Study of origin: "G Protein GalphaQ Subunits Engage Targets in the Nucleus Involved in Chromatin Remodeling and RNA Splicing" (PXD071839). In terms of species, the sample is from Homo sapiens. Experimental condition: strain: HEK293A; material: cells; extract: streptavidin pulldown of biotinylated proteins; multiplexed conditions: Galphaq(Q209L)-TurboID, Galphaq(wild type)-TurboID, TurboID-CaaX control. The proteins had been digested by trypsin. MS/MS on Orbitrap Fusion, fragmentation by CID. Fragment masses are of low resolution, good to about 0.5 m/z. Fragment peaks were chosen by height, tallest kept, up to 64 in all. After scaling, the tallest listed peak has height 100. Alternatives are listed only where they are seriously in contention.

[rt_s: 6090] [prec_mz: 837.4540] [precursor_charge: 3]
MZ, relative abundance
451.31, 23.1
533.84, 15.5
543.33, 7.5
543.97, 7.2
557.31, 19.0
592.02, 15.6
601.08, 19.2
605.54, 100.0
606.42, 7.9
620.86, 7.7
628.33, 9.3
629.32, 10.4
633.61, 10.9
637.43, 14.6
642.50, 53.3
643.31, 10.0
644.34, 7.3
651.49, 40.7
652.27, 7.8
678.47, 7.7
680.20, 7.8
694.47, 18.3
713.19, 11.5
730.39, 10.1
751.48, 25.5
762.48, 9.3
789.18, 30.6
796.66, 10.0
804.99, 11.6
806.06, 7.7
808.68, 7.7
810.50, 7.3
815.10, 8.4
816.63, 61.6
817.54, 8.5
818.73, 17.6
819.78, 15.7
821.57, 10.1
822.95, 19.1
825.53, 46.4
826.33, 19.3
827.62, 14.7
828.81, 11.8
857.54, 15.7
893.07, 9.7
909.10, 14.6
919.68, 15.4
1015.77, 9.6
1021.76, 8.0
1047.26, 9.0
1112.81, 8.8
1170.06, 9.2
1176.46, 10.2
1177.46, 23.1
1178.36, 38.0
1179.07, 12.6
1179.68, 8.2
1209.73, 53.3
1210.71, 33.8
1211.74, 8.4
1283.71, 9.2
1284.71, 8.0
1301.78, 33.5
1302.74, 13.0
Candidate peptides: {"[TMTpro]-LSLEGDH[Carbamidomethyl]STPPSAYGSVK[TMTpro]": 0.70}
Peak identities:
451.31  y1
557.31  b7^2+ or y8^2+
601.08  b8^2+
605.54  y9^2+
637.43  y3
642.50  b9-H2O^2+
651.49  b9^2+
694.47  y4
796.66  y12^2+
827.62  b13^2+
857.54  y5
909.10  b14^2+
919.68  b6
1021.76  b17-H2O^2+
1047.26  y17^2+
1209.73  y9
1210.71  y9 isotope
1283.71  b9-H2O
1284.71  b9-H2O isotope
1301.78  b9
1302.74  b9 isotope